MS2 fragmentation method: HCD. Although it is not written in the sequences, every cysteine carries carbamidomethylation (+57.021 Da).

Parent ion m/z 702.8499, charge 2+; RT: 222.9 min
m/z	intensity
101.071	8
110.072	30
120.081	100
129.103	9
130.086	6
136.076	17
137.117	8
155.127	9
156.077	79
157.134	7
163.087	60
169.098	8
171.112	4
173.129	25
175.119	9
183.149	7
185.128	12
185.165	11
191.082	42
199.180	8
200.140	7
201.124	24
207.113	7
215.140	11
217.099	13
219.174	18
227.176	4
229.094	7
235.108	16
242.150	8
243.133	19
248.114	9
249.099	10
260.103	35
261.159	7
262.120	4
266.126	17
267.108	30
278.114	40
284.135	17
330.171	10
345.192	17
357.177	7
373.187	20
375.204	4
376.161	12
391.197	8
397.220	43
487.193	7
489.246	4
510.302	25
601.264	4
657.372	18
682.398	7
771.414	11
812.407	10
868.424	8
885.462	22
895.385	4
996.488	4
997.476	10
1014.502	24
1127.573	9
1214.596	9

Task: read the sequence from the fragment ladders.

The 2+ precursor at m/z 702.8499 corresponds to a neutral mass of 1403.685 Da.

Reading the y ions from the C-terminus, with water plus a proton (19.018) as the start:
y1 156.077: +137.059 = H
y2 284.135: +128.058 = Q
y3 397.220: +113.085 = L/I
y4 510.302: +113.082 = L/I
y5 657.372: +147.070 = F
y6 771.414: +114.042 = N
y7 885.462: +114.048 = N
y8 1014.502: +129.040 = E
y9 1127.573: +113.071 = L/I
y10 1214.596: +87.023 = S
Final y -> MH+: 190.10 = F with the terminal +43.01

With a proton (1.007) as the starting point, the b ladder from the N-terminus reads:
b1 191.082: +190.075 = F with the terminal +43.01
b2 278.114: +87.032 = S
b3 391.197: +113.083 = L/I
b? 895.385: +504.188 = a gap (residues unknown)

The assignment is [+43.0058]-FSLENNFLLQH, and calculation gives its mass as 1403.683 Da. Telling L from I takes more than these masses.

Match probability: 0.99
Peaks accounted for:
101.071,Imm-Q
110.072,Imm-H
120.081,Imm-F
156.077,y_1
163.087,a_1
173.129,int. SL-CO
191.082,b_1
199.180,int. LL-CO
201.124,int. SL
215.140,int. LE-CO
227.176,int. LL
229.094,int. NN
242.150,int. LQ
243.133,int. LE
260.103,b_2-H2O
261.159,int. FL
262.120,int. NF
266.126,y_2-H2O
267.108,y_2-NH3
278.114,b_2
284.135,y_2
357.177,int. LEN
373.187,b_3-H2O
375.204,int. NFL
376.161,int. NNF
391.197,b_3
397.220,y_3
489.246,int. NNFL
510.302,y_4
657.372,y_5
771.414,y_6
868.424,y_7-NH3
885.462,y_7
895.385,b_7
996.488,y_8-H2O
997.476,y_8-NH3
1014.502,y_8
1127.573,y_9
1214.596,y_10